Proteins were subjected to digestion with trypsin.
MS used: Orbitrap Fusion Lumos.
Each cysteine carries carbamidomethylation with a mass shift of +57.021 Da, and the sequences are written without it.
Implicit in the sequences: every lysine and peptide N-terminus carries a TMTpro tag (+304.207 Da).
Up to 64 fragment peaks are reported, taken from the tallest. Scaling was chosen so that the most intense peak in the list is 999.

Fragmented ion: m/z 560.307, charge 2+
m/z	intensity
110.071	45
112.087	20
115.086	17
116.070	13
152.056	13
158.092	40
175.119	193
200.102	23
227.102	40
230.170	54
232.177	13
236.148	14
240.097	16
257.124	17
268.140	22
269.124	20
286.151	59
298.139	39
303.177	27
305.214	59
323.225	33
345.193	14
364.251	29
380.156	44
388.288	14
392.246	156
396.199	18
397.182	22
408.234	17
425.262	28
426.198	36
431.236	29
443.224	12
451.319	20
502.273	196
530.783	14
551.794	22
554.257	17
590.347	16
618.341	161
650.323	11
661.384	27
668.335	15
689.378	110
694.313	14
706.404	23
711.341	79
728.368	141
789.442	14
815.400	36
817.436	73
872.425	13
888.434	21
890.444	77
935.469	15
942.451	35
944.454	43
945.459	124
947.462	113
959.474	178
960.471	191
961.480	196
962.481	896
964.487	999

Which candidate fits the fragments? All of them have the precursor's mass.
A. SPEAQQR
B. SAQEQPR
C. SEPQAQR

(A)
Matches among the b and y ions: 9 for A, 3 for B and 7 for C.

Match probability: 0.98
Peak identities: 175.119 [y1]; 303.177 [y2]; 431.236 [y3]; 502.273 [y4]; 728.368 [y6]; 392.246 [b1]; 618.341 [b3]; 689.378 [b4]; 817.436 [b5]; 158.092 [y1-NH3]; 286.151 [y2-NH3]; 711.341 [y6-NH3]; 364.251 [a1]; 590.347 [a3]; 661.384 [a4]; 789.442 [a5]; 551.794 [precursor-NH3++]; 298.139 [internal PEA]; 426.198 [internal PEAQ]; 554.257 [internal PEAQQ]; 112.087 [imm(R-NH3)]; 305.214 [intact tag]